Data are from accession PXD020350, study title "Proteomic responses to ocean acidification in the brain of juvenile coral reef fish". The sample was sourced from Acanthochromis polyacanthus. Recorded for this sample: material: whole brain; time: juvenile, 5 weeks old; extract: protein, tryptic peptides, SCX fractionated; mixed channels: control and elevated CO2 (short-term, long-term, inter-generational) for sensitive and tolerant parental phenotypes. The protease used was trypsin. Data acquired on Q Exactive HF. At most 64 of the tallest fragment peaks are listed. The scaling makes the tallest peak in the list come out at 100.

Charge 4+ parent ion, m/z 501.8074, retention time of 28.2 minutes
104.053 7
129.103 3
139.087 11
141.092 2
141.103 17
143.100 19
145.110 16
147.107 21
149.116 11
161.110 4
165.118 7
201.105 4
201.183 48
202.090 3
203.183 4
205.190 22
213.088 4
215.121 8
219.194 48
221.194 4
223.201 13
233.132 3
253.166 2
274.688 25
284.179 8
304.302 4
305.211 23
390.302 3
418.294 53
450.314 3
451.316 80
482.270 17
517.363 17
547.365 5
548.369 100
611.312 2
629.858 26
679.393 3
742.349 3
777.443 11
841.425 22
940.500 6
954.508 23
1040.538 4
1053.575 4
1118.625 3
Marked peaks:
immonium M: 104.05
int(PD): 213.09
y2++: 274.69
tag ion: 305.21
a1: 390.30
b1: 418.29
y1: 451.32
int(LRPD): 482.27
b2: 517.36
y2: 548.37
b8++: 629.86
b9++: 679.39
b4: 777.44
Match: (+304.21)-IVMELRPDVVPK(+304.21)
Confidence: 99%
Modified residues: an iTRAQ 8-plex tag on the N-terminus and an iTRAQ 8-plex tag on K12
Calculated mass: 2003.2063 Da
Error: -2.9 ppm
Cleavages seen: 7 of 11
Observed mass: 2003.200 Da